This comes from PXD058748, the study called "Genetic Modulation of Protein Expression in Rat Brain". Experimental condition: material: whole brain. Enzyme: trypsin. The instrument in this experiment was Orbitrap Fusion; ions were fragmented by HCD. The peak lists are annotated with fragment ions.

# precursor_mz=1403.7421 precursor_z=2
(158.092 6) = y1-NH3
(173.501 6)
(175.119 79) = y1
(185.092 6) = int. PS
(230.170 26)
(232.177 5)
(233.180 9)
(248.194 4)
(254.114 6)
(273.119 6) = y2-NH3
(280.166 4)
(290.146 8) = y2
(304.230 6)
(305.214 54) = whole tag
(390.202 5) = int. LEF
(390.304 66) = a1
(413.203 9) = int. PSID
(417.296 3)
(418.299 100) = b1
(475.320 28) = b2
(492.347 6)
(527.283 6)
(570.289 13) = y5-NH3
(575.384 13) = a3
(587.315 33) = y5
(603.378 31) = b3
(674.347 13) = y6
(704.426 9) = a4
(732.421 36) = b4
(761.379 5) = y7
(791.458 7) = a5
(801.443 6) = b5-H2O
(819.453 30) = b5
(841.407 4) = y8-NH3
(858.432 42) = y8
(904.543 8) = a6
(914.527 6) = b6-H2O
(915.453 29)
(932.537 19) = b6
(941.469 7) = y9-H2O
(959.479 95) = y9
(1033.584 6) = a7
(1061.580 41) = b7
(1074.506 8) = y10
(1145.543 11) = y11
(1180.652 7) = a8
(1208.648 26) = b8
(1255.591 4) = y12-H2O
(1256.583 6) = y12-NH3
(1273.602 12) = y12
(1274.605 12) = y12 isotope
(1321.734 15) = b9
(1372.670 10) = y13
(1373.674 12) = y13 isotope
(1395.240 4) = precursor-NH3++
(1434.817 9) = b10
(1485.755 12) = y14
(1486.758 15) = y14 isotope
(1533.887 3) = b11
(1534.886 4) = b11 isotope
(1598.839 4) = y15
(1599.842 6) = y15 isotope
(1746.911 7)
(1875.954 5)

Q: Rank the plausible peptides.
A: (+304.21)-IGQESLEFILVQADTPSSPSIDR
Reliability: 0.99
Close rivals: -

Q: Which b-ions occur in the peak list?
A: b1, b2, b3, b4, b5, b6, b7, b8, b9, b10 and b11.